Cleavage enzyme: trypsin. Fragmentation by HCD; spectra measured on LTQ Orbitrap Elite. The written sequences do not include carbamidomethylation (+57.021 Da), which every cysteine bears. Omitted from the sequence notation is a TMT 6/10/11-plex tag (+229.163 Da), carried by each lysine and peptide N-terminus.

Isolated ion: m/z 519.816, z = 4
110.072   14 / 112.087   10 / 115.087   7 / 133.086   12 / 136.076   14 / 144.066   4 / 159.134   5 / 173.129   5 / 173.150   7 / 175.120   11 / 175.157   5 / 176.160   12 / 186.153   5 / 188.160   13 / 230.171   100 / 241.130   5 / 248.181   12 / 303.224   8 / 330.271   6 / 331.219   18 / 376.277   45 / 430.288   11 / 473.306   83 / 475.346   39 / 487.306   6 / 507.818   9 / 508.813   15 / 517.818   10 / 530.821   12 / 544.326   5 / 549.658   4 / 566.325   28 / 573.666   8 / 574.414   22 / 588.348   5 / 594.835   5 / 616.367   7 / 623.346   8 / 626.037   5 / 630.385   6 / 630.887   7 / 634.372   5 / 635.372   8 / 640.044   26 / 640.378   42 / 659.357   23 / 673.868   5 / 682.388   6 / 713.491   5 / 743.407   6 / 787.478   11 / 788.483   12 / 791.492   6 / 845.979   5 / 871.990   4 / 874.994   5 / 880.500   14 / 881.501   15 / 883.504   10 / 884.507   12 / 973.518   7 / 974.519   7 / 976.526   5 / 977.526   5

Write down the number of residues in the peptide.
14 residues long.

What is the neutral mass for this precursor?
The value is 2075.235 Da, the product of (m/z − 1.00728) and 4.

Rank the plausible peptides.
TVGGDKN(deam)GGTRVVK
P(correct): 0.99

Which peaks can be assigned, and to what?
112.087 (immonium R-NH3), 230.171 (cleaved tag), 303.224 (a1), 331.219 (b1), 376.277 (y1), 430.288 (b2), 473.306 (y7++), 475.346 (y2), 487.306 (b3), 508.813 (b6++), 530.821 (y8++), 544.326 (b4), 549.658 (y12+++), 566.325 (b7++), 574.414 (y3), 594.835 (b8++), 623.346 (b9++), 659.357 (b5), 673.868 (b10++), 713.491 (y4-NH3), 743.407 (b11-NH3++)

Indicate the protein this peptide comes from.
Large ribosomal subunit protein eL6 (Rpl6, P47911), residues 103 to 116.

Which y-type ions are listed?
y1, y2, y3, y7, y8 and y12.

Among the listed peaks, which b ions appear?
b1, b2, b3, b4, b5, b6, b7, b8, b9 and b10.

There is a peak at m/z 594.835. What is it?
m/z: 594.835 | Ion: b8++ | Description: the first 8 residues (TVGGDKNG), charge 2+